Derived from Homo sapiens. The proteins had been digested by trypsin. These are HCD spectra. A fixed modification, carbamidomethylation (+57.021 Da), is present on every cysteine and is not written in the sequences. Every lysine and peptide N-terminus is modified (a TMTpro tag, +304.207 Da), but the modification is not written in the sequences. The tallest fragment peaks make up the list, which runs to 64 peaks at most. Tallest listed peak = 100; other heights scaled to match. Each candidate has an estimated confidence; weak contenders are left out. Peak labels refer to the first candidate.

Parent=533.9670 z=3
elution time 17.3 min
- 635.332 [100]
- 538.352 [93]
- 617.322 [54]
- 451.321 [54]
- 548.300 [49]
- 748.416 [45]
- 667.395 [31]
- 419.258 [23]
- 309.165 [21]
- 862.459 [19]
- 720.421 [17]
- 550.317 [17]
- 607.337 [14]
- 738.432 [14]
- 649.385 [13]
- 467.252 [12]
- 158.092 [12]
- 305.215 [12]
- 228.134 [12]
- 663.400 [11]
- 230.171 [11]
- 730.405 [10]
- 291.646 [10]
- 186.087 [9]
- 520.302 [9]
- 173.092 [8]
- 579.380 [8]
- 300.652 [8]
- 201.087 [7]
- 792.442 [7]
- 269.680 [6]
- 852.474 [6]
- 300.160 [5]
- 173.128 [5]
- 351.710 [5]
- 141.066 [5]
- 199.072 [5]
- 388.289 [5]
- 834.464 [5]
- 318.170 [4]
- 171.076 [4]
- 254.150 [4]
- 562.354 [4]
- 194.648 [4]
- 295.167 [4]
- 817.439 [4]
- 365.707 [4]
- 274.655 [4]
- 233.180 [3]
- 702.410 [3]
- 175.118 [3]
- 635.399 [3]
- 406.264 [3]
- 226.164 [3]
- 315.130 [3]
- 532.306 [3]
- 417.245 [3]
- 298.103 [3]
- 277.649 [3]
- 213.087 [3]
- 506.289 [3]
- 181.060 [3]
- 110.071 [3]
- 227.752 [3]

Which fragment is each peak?
- y1, 451.321
- y1++, 226.164
- y2, 538.352
- y2++, 269.680
- y3, 667.395
- y4, 738.432
- y5, 852.474
- b1, 419.258
- b2, 548.300
- b3, 635.332
- b4, 748.416
- b5, 862.459
- y3-H2O, 649.385
- y4-H2O, 720.421
- y5-H2O, 834.464
- b3-H2O, 617.322
- b4-H2O, 730.405
- a2, 520.302
- a3, 607.337
- NA-CO internal, 158.092
- AE-CO internal, 173.092
- NA internal, 186.087
- AE internal, 201.087
- LN internal, 228.134
- NAE internal, 315.130
- cleaved tag, 305.215

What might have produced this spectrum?
NESLNAESK - 0.99

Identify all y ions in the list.
y1, y2, y3, y4 and y5.

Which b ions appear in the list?
b1, b2, b3, b4 and b5.

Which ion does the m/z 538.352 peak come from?
m/z 538.352: y2, the last 2 residues (SK), charge 1+.

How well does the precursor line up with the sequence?
Compared with the calculated m/z (533.9660), the error amounts to +1.9 ppm.